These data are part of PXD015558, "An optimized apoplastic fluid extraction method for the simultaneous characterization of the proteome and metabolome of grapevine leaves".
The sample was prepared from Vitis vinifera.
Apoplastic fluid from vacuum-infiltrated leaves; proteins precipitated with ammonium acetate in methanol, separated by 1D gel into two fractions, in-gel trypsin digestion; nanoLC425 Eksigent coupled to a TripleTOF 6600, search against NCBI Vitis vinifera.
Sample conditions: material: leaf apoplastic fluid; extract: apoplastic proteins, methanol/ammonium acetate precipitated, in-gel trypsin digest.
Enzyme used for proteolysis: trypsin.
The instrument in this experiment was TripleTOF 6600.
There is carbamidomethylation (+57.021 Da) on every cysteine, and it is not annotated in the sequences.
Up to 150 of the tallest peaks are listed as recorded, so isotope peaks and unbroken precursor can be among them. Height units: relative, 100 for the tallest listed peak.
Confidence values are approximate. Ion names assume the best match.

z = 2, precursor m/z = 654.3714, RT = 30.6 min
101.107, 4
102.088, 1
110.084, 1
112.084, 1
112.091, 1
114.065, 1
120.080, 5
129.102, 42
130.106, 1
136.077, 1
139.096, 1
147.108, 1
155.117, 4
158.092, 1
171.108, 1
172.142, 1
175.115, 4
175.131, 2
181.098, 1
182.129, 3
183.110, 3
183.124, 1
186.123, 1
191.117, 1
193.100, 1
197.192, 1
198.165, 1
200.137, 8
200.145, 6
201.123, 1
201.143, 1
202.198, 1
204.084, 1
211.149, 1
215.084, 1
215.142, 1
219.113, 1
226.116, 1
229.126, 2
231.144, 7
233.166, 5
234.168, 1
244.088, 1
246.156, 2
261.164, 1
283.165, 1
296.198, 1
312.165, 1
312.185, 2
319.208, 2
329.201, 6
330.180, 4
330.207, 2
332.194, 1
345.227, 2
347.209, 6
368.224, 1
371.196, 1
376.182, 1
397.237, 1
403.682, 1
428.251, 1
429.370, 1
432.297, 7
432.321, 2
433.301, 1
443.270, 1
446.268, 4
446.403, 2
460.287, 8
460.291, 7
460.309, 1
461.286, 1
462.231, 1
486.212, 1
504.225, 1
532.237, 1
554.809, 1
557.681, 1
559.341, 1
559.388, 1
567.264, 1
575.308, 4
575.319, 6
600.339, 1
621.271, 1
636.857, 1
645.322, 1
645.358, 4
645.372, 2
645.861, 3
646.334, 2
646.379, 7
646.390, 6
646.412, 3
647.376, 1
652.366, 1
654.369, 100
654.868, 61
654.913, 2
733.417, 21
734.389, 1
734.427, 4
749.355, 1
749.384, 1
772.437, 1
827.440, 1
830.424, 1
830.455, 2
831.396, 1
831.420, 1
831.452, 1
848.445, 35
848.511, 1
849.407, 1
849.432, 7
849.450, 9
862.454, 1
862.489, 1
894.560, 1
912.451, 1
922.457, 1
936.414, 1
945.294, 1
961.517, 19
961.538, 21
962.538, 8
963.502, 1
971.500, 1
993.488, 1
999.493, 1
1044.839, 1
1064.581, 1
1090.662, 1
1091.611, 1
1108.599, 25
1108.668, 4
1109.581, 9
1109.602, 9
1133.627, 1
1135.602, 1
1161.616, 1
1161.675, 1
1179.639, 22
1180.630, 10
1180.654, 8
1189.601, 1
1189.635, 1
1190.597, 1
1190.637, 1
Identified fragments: 175.115 = y1 +R; 246.156 = y2 +A; 345.227 = y3 +V; 446.268 = y4 +T; 646.390 = y6 +SI; 733.417 = y7 +S; 848.445 = y8 +D; 961.538 = y9 +I; 1108.599 = y10 +F; 554.809 = y10++; 1179.639 = y11 +A; 200.137 = b2 +KA; 347.209 = b3 +F; 460.291 = b4 +I; 575.319 = b5 +D; 749.384 = b7 +SS; 862.454 = b8 +I; 963.502 = b9 +T; 1133.627 = b11 +VA; 158.092 = y1-NH3; 229.126 = y2-NH3; 428.251 = y4-H2O; 830.424 = y8-H2O; 1161.616 = y11-H2O; 182.129 = b2-H2O; 183.110 = b2-NH3; 329.201 = b3-H2O; 330.180 = b3-NH3; 443.270 = b4-NH3; 645.322 = b6-NH3; 101.107 = a1; 172.142 = a2; 319.208 = a3; 432.297 = a4; 645.358 = prec-H2O++; 654.369 = prec++; 191.117 = internal-AF-CO; 201.123 = internal-SI; 215.142 = internal-IT; 219.113 = internal-AF; 233.166 = internal-FI-CO; 261.164 = internal-FI; 332.194 = internal-AFI; 376.182 = internal-FID; 112.084 = immonium R-NH3; 120.080 = immonium F; 201.143 = b2 13C; 234.168 = internal-FI-CO 13C; 330.207 = b3-H2O 13C; 433.301 = a4 13C; 461.286 = b4 13C; 645.861 = prec-H2O++ 13C; 654.868 = prec++ 13C; 734.427 = y7 13C; 831.420 = y8-H2O 13C; 962.538 = y9 13C; 1109.602 = y10 13C; 1180.630 = y11 13C; 1180.654 = y11 13C
Possible sequences: {"KAFIDSSITVAR": "high"}
Modified residues: none
Theoretical neutral mass: 1306.7245 Da
Mass error: +2.9 ppm
Observed mass: 1306.728 Da
Order not fixed by the main ion series: none